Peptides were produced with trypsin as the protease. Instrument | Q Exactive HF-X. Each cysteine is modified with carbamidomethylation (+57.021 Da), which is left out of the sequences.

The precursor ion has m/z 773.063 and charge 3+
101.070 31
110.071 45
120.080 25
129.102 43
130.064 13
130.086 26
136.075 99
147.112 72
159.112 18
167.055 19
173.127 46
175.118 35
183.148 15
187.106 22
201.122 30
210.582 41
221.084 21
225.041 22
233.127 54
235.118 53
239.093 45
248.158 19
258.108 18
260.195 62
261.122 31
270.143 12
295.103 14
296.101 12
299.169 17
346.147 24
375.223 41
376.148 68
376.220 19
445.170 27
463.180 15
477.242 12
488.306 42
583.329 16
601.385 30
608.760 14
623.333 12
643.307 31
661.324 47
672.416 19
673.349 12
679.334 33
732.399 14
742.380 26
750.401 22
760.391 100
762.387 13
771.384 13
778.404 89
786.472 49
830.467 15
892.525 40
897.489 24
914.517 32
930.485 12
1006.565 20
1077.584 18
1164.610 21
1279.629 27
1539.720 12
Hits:
  HPEITTVPYDSYQNAILDLK (confidence 0.99)
PTMs: none
Elemental formula: C105H161N25O34
Calculated monoisotopic mass: 2316.1638 Da
Bond coverage: 15 of 19
Labelled peaks: 147.112 (y1); 260.195 (y2); 375.223 (y3); 488.306 (y4); 601.385 (y5); 672.416 (y6); 786.472 (y7); 914.517 (y8); 1077.584 (y9); 1164.610 (y10); 1279.629 (y11); 235.118 (b2); 477.242 (b4); 679.334 (b6); 778.404 (b7); 129.102 (y1-18); 130.086 (y1-17); 897.489 (y8-17); 346.147 (b3-18); 661.324 (b6-18); 760.391 (b7-18); 173.127 (internal TV-28); 201.122 (internal TV); 233.127 (internal PY-28); 261.122 (internal PY); 299.169 (internal NAI); 376.148 (internal PYD); 463.180 (internal PYDS); 101.070 (Imm-Q); 110.071 (Imm-H); 136.075 (Imm-Y)